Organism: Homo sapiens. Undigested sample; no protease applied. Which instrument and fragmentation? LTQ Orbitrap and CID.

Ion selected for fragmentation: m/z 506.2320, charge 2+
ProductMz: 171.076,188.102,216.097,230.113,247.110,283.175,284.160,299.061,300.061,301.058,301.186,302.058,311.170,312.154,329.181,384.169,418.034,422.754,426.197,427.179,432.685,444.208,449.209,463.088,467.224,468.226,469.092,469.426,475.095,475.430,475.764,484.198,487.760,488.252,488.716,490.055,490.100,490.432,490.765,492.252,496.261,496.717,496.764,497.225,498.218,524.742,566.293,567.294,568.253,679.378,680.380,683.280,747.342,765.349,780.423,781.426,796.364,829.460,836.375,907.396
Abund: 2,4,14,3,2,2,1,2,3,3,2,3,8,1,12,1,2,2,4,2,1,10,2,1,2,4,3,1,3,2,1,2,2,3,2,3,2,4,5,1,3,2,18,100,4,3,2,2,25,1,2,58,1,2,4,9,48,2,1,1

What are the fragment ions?
prec-H2O^2 at 497.23; y6 at 683.28; y7 at 796.36; y5 at 568.25; b2 at 216.10; b3 at 329.18; b4 at 444.21; b3-H2O at 311.17; a2 at 188.10; b4-H2O at 426.20; y2 at 247.11; a3 at 301.19; b4-NH3 at 427.18; y8^2 at 449.21; b7 at 765.35; b3-NH3 at 312.15; b7-H2O at 747.34; y3 at 384.17

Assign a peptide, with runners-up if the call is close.
NTIDPSHPM
Confidence in the match: firm, 99%

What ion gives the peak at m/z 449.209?
The peak at m/z 449.209 comes from y8^2, that is, the last 8 residues (TIDPSHPM), charge 2+.

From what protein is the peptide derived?
Alanine--tRNA ligase, cytoplasmic (AARS1, P49588), residues 55 to 63.

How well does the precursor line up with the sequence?
Expected m/z 506.2318; deviation +0.3 ppm.